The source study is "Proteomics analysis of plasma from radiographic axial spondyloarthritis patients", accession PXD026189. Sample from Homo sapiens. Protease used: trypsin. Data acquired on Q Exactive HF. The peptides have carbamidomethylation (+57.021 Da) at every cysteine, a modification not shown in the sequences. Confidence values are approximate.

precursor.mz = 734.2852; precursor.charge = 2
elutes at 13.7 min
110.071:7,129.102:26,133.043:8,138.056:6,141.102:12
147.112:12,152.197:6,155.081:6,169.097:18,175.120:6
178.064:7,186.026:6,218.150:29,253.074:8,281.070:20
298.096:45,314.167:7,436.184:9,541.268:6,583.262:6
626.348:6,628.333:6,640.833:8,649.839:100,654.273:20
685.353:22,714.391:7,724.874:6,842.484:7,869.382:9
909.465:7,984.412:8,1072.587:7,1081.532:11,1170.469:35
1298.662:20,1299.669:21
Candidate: CHGEDSQAFCEK, confident
Mods: only the fixed ones
Monoisotopic mass: 1466.5555 Da
Error: +0.3 ppm
Bonds covered: 7 of 11
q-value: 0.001
Protein: Alpha-2-macroglobulin (A2M, P01023)
Species: Homo sapiens
Neutral mass: 1466.556 Da
Termini: one end was not made by the enzyme
Order not fixed by the main ion series: G3-E4, S6-A8, C10-E11
Peak labels:
immonium H: 110.071
y1-H2O: 129.102
a1: 133.043
y1: 147.112
b2: 298.096
y3: 436.184
y4: 583.262
y11(2+): 654.273
y7: 869.382
y8: 984.412
y10: 1170.469